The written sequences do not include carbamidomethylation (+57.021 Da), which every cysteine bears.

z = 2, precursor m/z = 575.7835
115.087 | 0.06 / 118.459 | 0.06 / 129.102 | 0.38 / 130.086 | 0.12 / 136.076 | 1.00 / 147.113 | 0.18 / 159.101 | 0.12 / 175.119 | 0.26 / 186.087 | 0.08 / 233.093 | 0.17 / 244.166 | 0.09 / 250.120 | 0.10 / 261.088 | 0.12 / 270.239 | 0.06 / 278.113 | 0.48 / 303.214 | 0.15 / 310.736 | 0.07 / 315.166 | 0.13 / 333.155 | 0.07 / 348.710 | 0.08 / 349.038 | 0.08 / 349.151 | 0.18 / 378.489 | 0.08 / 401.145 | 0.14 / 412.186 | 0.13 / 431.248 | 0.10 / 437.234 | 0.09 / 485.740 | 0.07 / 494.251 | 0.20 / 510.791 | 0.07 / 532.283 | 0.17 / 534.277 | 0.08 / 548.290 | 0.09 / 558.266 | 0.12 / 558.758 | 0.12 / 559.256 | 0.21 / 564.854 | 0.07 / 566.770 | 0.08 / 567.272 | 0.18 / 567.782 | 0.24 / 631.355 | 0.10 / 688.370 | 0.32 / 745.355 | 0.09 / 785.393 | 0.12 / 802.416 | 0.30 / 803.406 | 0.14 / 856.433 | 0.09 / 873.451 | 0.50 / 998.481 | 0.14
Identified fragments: 147.113 [y1] | 303.214 [y2] | 532.283 [y4] | 631.355 [y5] | 688.370 [y6] | 802.416 [y7] | 873.451 [y8] | 437.234 [y8^2] | 494.251 [y9^2] | 278.113 [b2] | 349.151 [b3] | 129.102 [y1-H2O] | 130.086 [y1-NH3] | 785.393 [y7-NH3] | 856.433 [y8-NH3] | 485.740 [y9-NH3^2] | 261.088 [b2-NH3] | 250.120 [a2] | 566.770 [p-H2O^2] | 567.272 [p-NH3^2] | 186.087 [internal NA] | 136.076 [Imm-Y]
Sequence: YNANGVNDRK
Certainty: near certain, 99%
Precursor error: -0.2 ppm; Matched intensity: 62%; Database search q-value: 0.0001; Residues whose order the peaks leave open: N7-D8

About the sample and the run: Species of origin: Marchantia polymorpha. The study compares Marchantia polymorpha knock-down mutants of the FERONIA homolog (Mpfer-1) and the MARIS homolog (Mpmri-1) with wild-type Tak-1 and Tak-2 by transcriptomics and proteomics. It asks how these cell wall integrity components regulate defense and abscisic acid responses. Sample conditions: run type: fraction series; material: thallus with rhizoids; pooled conditions: Tak-1, Tak-2, Mpfer-1, Mpmri-1; extract: strong cation exchange fractionation; fraction: SCX fraction 8. The peptides result from digestion with trypsin. These are HCD spectra acquired on Q Exactive Plus.